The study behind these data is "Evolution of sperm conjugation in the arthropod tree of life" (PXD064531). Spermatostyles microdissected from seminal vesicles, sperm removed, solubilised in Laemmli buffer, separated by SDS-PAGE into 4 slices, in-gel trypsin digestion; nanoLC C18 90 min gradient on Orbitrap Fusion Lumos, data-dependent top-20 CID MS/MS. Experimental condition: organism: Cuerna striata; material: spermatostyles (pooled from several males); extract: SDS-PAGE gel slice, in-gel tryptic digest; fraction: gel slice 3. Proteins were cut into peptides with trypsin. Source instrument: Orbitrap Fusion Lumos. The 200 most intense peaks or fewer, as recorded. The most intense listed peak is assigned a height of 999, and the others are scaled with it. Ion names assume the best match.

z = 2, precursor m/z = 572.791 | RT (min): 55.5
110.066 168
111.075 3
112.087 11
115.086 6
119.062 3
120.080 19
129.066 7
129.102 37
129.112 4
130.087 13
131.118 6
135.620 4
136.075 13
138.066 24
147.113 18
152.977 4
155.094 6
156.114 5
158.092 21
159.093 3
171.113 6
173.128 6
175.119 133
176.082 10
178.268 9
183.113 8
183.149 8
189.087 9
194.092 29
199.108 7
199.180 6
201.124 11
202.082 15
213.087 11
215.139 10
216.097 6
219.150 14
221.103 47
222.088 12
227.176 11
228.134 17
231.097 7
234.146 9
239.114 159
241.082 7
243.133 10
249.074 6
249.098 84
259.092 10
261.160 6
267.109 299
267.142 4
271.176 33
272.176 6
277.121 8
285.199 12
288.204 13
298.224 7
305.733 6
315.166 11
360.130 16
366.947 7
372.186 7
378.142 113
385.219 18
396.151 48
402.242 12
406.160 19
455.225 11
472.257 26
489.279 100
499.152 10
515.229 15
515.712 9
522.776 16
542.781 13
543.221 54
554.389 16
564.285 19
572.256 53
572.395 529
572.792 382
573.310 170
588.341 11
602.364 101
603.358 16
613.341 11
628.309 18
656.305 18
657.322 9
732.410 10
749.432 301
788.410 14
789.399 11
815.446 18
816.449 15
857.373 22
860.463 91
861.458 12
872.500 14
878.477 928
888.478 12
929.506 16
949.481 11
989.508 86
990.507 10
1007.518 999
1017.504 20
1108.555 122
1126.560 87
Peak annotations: 175.119 (y1+ +R); 288.204 (y2+ +I); 402.242 (y3+ +N); 489.279 (y4+ +S); 602.364 (y5+ +I); 749.432 (y6+ +F); 878.477 (y7+ +E); 1007.518 (y8+ +E); 267.109 (b2+ +HE); 396.151 (b3+ +E); 543.221 (b4+ +F); 656.305 (b5+ +I); 857.373 (b7+ +SN); 158.092 (y1-NH3+); 271.176 (y2-NH3+); 385.219 (y3-NH3+); 472.257 (y4-NH3+); 732.410 (y6-NH3+); 860.463 (y7-H2O+); 989.508 (y8-H2O+); 249.098 (b2-H2O+); 378.142 (b3-H2O+); 239.114 (a2+); 515.229 (a4+); 628.309 (a5+); 564.285 (prec-NH3++); 572.792 (prec++); 173.128 (int IS-CO); 183.113 (int IS-H2O); 201.124 (int IS); 202.082 (int SN); 228.134 (int NI); 231.097 (int EE-CO); 241.082 (int EE-H2O); 259.092 (int EE); 261.160 (int FI); 277.121 (int EF); 315.166 (int ISN); 406.160 (int EEF); 112.087 (immonium R-NH3); 120.080 (immonium F); 990.507 (y8-H2O+ isotope)
Putative IDs:
- HEEFISNIR (99%)
PTMs: none | Formula: C50H77N15O16 | Calculated monoisotopic mass: 1143.5673 Da | Bond coverage: 8 of 8 | Source protein: C2HC/C3H-type domain-containing protein (g.35379, A0A1B6F175)